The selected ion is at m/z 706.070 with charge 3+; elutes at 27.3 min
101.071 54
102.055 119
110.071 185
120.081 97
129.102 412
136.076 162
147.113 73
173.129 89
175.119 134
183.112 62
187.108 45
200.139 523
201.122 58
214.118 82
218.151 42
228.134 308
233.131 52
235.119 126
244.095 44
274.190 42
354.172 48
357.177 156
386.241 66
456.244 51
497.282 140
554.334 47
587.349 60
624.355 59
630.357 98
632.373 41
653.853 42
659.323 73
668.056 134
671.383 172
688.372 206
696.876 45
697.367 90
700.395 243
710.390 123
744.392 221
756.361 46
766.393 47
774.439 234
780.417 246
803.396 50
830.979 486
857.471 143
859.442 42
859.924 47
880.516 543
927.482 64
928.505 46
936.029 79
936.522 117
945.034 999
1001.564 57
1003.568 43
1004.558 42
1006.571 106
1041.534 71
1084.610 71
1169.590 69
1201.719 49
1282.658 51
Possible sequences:
1) NLEVLKLRYALDQQKER (99%)
PTMs: none; Chemical formula: C93H158N28O28; Matched intensity: 59%; Protein: HlyD family efflux transporter periplasmic adaptor subunit (Amuc_0694, B2UPZ6); Protein positions: 91-107; Organism: Akkermansia muciniphila; Measured neutral mass: 2115.188 Da; Order not fixed by the main ion series: R8-L11, Q13-E16
What each peak is:
945.034 → y15 2+
880.516 → y14 2+
200.139 → a2
830.979 → y13 2+
228.134 → b2
700.395 → precursor-NH3 3+
774.439 → y12 2+
688.372 → y5
136.076 → imm(Y)
357.177 → b3
175.119 → y1
668.056 → y16 3+
710.390 → y11 2+
102.055 → imm(E)
936.522 → y15-NH3 2+
630.357 → y15 3+
936.029 → y15-H2O 2+
587.349 → y14 3+
1001.564 → y16 2+
101.071 → imm(Q)
456.244 → b4
803.396 → y6
244.095 → internal DQ
653.853 → y10 2+

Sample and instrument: organism=Akkermansia muciniphila ATCC BAA-835. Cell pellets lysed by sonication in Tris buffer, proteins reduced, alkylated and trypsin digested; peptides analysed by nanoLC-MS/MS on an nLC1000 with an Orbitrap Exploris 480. Experimental condition: strain: MucT (ATCC BAA-835); material: cells; medium: basal medium; treatment: vehicle control; time: 12 h. Enzyme: trypsin. Measured on Orbitrap Exploris 480 (HCD).